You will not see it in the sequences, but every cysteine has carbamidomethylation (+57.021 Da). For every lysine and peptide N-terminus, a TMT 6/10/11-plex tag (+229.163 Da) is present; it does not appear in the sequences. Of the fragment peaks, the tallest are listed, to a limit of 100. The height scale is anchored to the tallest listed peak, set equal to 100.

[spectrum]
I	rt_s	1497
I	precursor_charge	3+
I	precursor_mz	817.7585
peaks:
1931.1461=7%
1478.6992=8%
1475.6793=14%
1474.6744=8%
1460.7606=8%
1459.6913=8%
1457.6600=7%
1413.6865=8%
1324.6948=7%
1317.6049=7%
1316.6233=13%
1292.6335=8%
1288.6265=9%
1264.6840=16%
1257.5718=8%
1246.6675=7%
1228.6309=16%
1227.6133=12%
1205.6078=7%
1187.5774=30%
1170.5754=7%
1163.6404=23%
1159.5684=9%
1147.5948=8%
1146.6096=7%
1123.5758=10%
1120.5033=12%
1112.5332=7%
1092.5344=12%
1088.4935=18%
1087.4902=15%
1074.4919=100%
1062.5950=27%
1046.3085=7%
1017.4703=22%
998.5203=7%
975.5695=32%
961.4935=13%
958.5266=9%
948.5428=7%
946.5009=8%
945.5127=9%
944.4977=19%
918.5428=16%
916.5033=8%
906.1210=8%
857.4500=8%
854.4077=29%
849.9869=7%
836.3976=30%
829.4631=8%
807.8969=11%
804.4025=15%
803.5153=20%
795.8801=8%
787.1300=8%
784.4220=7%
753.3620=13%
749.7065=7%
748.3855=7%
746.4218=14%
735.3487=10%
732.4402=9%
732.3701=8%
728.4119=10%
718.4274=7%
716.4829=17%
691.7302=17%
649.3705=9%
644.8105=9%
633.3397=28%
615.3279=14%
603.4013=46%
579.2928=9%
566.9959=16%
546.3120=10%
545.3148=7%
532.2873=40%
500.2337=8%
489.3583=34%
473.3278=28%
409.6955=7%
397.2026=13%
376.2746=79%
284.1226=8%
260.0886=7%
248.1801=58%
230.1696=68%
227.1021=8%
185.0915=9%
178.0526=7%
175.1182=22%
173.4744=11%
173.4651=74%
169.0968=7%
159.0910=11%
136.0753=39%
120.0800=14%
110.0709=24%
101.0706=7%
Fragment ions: [(376.2746, "y1"), (489.3583, "y2"), (603.4013, "y3"), (716.4829, "y4"), (803.5153, "y5"), (918.5428, "y6"), (975.5695, "y7"), (1062.5950, "y8"), (1163.6404, "y9"), (1264.6840, "y10"), (579.2928, "b3"), (753.3620, "b5"), (854.4077, "b6"), (1017.4703, "b7"), (1074.4919, "b8"), (1187.5774, "b9"), (1288.6265, "b10"), (1146.6096, "y9-NH3"), (735.3487, "b5-H2O"), (836.3976, "b6-H2O"), (260.0886, "internal SGD"), (136.0753, "immonium Y"), (230.1696, "whole tag")]
Shortlist:
1. ADYSSTYGITTSGDSLNLK (high)
Modified residues: only the fixed ones
Calculated mass: 2450.2582 Da
Error: -1.9 ppm
Matched intensity: 42%
Cleavages seen: 15 of 18
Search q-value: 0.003
Source protein: Glucanase (CTHT_0031000, G0S477)
Protein's organism: Chaetomium thermophilum
Measured neutral mass: 2450.254 Da
Stretches of unproven order: A1-Y3

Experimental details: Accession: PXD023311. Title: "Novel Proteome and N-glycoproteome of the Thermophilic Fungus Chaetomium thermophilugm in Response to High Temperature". The biological material was derived from Thermochaetoides thermophila. The study asks how the thermophilic fungus Chaetomium thermophilum adapts to high temperature. Mycelia grown for 3 days at the minimum, optimum and maximum growth temperatures (30, 50 and 55 °C) were compared by TMT-labelled quantitative proteomics and HILIC-enriched N-glycoproteomics. Sample details: strain: CGMCC 3.17990; material: mycelium; medium: CCM medium; time: 3 days growth; temperature: 30, 50 and 55 °C mixed in one TMT set; fraction: 3. Peptides were produced with trypsin as the protease. Instrument and fragmentation method: Q Exactive Plus, HCD.